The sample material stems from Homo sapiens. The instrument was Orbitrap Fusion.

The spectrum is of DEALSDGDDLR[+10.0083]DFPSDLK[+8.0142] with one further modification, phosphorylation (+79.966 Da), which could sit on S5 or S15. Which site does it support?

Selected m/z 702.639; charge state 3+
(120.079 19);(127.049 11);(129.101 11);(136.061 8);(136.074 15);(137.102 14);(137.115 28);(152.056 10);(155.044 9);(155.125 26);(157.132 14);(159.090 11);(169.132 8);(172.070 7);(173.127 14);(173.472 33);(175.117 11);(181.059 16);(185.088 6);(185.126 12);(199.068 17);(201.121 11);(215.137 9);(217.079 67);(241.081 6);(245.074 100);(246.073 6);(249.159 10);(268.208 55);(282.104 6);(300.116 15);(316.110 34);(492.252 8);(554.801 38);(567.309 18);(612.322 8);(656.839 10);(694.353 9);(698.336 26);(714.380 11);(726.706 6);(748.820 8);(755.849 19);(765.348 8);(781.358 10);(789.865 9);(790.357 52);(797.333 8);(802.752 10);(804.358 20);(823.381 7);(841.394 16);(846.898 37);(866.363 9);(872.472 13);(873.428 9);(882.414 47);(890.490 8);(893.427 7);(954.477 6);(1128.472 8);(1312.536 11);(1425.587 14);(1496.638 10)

The site is S5, that is, DEALS[+79.9663]DGDDLR[+10.0083]DFPSDLK[+8.0142]. The modification must be on S5, not on S15, to fit y9++ at 554.801, y12++ at 698.336 and y13++ at 755.849.

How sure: 0.99
Annotated peaks: imm F 120.079; y1-H2O 137.115; y1 155.125; internal-AL-CO 157.132; internal-PS 185.088; internal-AL 185.126; a2 217.079; b2 245.074; b2 isotope 246.073; y2 268.208; internal-PSD-H2O 282.104; internal-PSD 300.116; b3 316.110; y9++ 554.801; y5 567.309; y12++ 698.336; y6 714.380; y13++ 755.849; y14-H3PO4++ 790.357; y15-H3PO4++ 846.898; y16-H3PO4++ 882.414